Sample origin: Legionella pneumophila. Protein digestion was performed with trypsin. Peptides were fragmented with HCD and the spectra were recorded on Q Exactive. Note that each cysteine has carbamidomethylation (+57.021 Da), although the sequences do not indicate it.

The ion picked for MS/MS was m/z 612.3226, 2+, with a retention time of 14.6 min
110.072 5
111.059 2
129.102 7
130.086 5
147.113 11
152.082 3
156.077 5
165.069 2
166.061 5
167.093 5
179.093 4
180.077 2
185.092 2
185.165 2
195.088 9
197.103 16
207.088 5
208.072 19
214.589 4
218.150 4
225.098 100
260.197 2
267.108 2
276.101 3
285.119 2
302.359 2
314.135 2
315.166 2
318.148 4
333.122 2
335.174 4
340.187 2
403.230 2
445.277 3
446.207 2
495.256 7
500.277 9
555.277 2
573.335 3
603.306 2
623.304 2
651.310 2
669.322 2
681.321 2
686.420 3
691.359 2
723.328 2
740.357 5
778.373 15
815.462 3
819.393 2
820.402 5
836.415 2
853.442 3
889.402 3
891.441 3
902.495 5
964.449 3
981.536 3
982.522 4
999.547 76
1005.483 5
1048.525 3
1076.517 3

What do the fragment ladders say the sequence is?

The neutral mass calculated from the precursor m/z 612.3226 and charge 2+ is 1222.631 Da.

Reading from the C-terminal end, the y series starts at water plus a proton (19.018):
y1 147.113: +128.095 = K
y2 260.197: +113.084 = L/I
y4 445.277: +185.080 = a gap consistent with A + N, or G + Q
y5 573.335: +128.058 = Q
y6 686.420: +113.085 = L/I
y7 815.462: +129.042 = E
y8 902.495: +87.033 = S
y9 999.547: +97.052 = P
Gap between the last y ion and the whole peptide (MH+): 224.09 = a gap consistent with H + S

From a start of one proton (1.007), the b ions read from the N-terminal end:
b2 225.098: +224.091 = a gap consistent with H + S
b(n) 651.310: +426.212 = a gap, left open
b(n) 964.449: +313.139 = a gap, left open
Beyond the last b ion, up to the whole peptide (MH+, less water): 241.18 = a gap consistent with K + L/I

Partial sequence: [gap 224.091]PSELQ[gap 185.080]LK. I and L are not distinguished.

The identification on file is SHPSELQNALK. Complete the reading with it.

The gap of 224.091 is SH, calculated 224.091.
The gap of 185.080 is NA, calculated 185.080.
Calculated mass 1222.631 Da; observed 1222.631 Da.

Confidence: confident, 99%
Annotation:
* 110.07 = H immonium
* 129.10 = y1-H2O
* 130.09 = y1-NH3
* 147.11 = y1
* 185.09 = internal PS
* 197.10 = a2
* 207.09 = b2-H2O
* 225.10 = b2
* 260.20 = y2
* 314.14 = internal PSE
* 445.28 = y4
* 500.28 = y9++
* 555.28 = internal PSELQ
* 573.34 = y5
* 651.31 = b6
* 669.32 = internal PSELQN
* 686.42 = y6
* 815.46 = y7
* 902.50 = y8
* 964.45 = b9
* 981.54 = y9-H2O
* 982.52 = y9-NH3
* 999.55 = y9